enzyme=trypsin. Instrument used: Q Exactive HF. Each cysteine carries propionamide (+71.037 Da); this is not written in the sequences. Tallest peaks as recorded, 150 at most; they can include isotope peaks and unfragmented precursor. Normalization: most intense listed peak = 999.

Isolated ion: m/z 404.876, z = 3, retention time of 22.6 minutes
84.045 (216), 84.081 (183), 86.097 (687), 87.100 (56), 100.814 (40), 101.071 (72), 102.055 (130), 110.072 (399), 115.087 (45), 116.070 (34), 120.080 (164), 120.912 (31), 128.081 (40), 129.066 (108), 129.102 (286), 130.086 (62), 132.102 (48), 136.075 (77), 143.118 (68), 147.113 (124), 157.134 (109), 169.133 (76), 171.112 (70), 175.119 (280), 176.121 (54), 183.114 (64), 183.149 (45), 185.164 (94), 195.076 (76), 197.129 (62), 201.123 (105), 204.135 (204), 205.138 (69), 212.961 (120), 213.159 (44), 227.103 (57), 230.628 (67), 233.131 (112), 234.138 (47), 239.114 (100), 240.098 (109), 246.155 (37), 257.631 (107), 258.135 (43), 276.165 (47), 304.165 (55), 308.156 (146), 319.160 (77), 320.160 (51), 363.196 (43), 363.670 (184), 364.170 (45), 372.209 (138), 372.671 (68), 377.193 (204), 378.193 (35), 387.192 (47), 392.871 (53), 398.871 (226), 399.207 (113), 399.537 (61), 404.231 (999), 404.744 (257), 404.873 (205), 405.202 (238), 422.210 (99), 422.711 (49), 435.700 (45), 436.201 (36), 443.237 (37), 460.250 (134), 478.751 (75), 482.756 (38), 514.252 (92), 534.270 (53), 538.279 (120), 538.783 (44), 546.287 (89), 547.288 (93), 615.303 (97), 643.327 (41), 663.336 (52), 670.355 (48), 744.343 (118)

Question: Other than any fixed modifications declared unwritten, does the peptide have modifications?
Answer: No, none.

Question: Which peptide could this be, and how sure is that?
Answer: QQLVETHMAR
Certainty: 99%
Next best: none

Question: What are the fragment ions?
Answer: 84.045 = imm(E-H2O), 86.097 = imm(L/I), 87.100 = imm(L/I) 13C, 101.071 = a1+, 102.055 = imm(E), 110.072 = imm(H), 175.119 = y1+, 176.121 = y1+ 13C, 185.164 = int(LV-CO), 213.159 = int(LV), 239.114 = b2-H2O+, 240.098 = b2-NH3+, 246.155 = y2+, 257.631 = y4++, 258.135 = y4++ 13C, 308.156 = y5++, 363.670 = y6-H2O++, 364.170 = y6-H2O++ 13C, 372.671 = y6++, 377.193 = y3+, 378.193 = y3+ 13C, 398.871 = precursor-H2O+++, 399.207 = precursor-H2O+++ 13C, 404.873 = precursor+++, 422.210 = y7++, 422.711 = y7++ 13C, 478.751 = y8++, 514.252 = y4+, 534.270 = y9-NH3++, 615.303 = y5+, 744.343 = y6+

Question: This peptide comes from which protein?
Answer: Amyloid-beta A4 protein (APP, A0A3Q1LUG2), residues 451 to 460.

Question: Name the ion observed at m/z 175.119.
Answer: The peak at m/z 175.119 is the ion y1+, which here means the last residue (R), charge 1+.

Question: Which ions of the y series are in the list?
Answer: y1, y2, y3, y4, y5, y6, y7 and y8.